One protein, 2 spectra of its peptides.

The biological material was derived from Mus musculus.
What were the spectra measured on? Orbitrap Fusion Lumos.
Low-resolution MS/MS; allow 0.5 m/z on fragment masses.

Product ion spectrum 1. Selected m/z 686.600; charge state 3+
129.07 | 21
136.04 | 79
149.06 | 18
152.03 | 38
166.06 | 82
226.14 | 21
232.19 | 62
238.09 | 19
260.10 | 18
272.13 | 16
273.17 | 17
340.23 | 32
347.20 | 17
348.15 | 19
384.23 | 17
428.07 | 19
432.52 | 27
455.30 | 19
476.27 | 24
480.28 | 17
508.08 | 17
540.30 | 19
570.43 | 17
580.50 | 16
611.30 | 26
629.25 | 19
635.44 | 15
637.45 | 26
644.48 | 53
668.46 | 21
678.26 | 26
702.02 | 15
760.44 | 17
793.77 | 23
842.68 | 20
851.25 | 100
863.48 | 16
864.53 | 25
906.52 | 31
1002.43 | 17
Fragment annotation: 232.19 -> y2, 347.20 -> y3, 476.27 -> y4, 678.26 -> y6, 1002.43 -> y9, 644.48 -> y11++, 702.02 -> y12++, 842.68 -> y14++, 260.10 -> b2, 760.44 -> y7-NH3, 635.44 -> y11-H2O++, 851.25 -> y15-H3PO4++
Sequence: MQNS[+79.9663]DDERPQVSDEDGR
Conf.: 0.99

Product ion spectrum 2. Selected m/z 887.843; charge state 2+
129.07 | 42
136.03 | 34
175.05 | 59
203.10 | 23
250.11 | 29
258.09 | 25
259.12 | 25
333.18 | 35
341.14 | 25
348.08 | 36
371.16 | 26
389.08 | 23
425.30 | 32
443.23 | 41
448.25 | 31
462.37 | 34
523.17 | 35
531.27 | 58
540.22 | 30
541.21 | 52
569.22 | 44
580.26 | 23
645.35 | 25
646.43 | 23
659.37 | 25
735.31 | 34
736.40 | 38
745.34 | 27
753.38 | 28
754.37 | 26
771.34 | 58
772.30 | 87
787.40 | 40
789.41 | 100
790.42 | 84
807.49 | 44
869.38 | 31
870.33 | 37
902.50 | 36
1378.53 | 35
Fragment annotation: 333.18 -> y3, 462.37 -> y4, 443.23 -> y7++, 203.10 -> b2, 389.08 -> b4, 531.27 -> y5-H3PO4, 659.37 -> y6-H3PO4, 787.40 -> y7-H3PO4, 902.50 -> y8-H3PO4, 580.26 -> y10-H3PO4++, 371.16 -> b4-H2O, 175.05 -> y1 or a2
Sequence: SDGEEEQDQKS[+79.9663]ESAR
Conf.: 0.95

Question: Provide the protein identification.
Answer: RNA polymerase-associated protein LEO1 (Leo1, Q5XJE5).

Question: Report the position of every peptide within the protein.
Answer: MQNSDDERPQVSDEDGR (244-260), SDGEEEQDQKSESAR (262-276).

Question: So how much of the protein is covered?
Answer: They account for 32 of the protein's 667 residues (5%).